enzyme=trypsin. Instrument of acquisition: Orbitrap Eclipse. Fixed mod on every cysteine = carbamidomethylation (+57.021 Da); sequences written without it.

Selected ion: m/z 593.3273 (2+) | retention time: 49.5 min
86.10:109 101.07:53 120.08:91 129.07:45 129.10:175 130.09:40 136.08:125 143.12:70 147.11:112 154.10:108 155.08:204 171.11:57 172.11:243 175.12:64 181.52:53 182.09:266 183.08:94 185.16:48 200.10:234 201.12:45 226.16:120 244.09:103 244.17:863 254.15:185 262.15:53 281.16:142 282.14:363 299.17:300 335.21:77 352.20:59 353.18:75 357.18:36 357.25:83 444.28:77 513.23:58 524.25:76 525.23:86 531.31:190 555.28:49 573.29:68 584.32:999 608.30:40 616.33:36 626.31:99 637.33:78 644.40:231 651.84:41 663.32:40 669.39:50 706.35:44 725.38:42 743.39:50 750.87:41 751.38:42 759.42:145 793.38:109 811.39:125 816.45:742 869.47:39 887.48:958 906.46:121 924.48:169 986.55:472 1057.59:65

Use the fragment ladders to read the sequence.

Given a precursor m/z of 593.3273 and a charge of 2+, the neutral mass equals 1184.640 Da.

y ladder from the C-terminus, baseline water + proton = 19.018:
y1 147.11: +128.09 = K
y2 244.17: +97.06 = P
y3 357.25: +113.08 = L/I
y4 444.28: +87.03 = S
y5 531.31: +87.03 = S
y6 644.40: +113.09 = L/I
y7 759.42: +115.02 = D
y8 816.45: +57.03 = G
y9 887.48: +71.03 = A
y10 986.55: +99.07 = V
y11 1057.59: +71.04 = A
Delta mass, final y ion to intact peptide (MH+): 128.06 = Q

From the N-terminus, the b series, with one proton (1.007) as its origin:
b2 200.10: +199.09 = a gap that may be A + Q (this step gives no order)
b3 299.17: +99.07 = V

Result: QAVAGDLSSLPK, 1184.640 Da (calculated). Caveat: nothing in these steps tells L from I.

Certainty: confident, 99%
Annotation: 584.32 -> p-18^2 | 887.48 -> y9 | 244.17 -> y2 | 816.45 -> y8 | 986.55 -> y10 | 282.14 -> b3-17 | 299.17 -> b3 | 182.09 -> b2-18 | 172.11 -> a2 | 200.10 -> b2 | 644.40 -> y6 | 531.31 -> y5 | 129.10 -> y1-18 | 924.48 -> b10-18 | 759.42 -> y7 | 281.16 -> b3-18 | 811.39 -> b9-18 | 226.16 -> y2-18 | 147.11 -> y1 | 86.10 -> imm. L/I | 244.09 -> internal AGD | 183.08 -> b2-17 | 525.23 -> b6-17 | 357.25 -> y3 | 637.33 -> b7-18 | 444.28 -> y4 | 524.25 -> b6-18 | 353.18 -> b4-17 | 143.12 -> internal AV-28 | 1057.59 -> y11 | 352.20 -> b4-18 | 171.11 -> internal AV | 101.07 -> a1 | 129.07 -> internal AG | 201.12 -> internal LS | 130.09 -> y1-17 | 869.47 -> y9-18 | 357.18 -> internal AGDL